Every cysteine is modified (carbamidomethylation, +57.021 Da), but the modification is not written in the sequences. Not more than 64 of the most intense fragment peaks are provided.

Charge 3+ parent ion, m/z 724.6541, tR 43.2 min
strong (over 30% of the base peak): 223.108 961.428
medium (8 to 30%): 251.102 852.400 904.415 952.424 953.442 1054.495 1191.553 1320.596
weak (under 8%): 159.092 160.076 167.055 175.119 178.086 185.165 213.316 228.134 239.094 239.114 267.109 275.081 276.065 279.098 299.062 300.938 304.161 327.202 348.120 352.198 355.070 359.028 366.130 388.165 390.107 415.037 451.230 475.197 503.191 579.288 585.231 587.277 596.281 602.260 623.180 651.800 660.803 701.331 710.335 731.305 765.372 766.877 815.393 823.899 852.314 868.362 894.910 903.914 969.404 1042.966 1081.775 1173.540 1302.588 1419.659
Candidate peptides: {"SYDCNLVEHTTSWQFER": "very high"}
Mods: only the fixed ones; Calculated mass: 2170.9378 Da; Precursor mass error: +1.2 ppm; Cleavages seen: 16 of 16; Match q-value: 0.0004; Order taken from the database: none
Annotation:
* 223.11 = a2
* 961.43 = y15++
* 251.10 = b2
* 1320.60 = y10
* 1054.50 = y8
* 953.44 = y7
* 1191.55 = y9
* 904.42 = y14++ isotope
* 952.42 = y15-H2O++
* 852.40 = y6
* 903.91 = y14++
* 503.19 = internal DCNL
* 390.11 = internal DCN
* 276.07 = internal DC
* 710.34 = y11++
* 1419.66 = y11
* 596.28 = y9++
* 366.13 = b3
* 823.90 = y13++
* 175.12 = y1
* 579.29 = y4
* 451.23 = y3
* 766.88 = y12++
* 765.37 = y5
* 279.10 = internal YD
* 275.08 = internal CN
* 388.17 = internal CNL
* 239.11 = internal HT
* 159.09 = imm. W
* 660.80 = y10++
* 651.80 = y10-H2O++
* 587.28 = y9-H2O++
* 701.33 = y11-H2O++
* 894.91 = y14-H2O++
* 1173.54 = y9-H2O
* 1042.97 = y16++
* 228.13 = internal NL
* 267.11 = internal EH
* 348.12 = b3-H2O
* 327.20 = internal NLV
* 623.18 = b5-NH3
* 1302.59 = y10-H2O
* 304.16 = y2
* 815.39 = y13-NH3++

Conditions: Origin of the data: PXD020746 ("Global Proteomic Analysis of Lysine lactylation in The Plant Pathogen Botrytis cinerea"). The sample: organism: Botrytis cinerea; strain: B05.10; material: mycelium; genotype: wild type; medium: YEPD; extract: anti-lactyllysine enriched tryptic peptides. Proteolysis was carried out with trypsin. Measured on Q Exactive HF (HCD).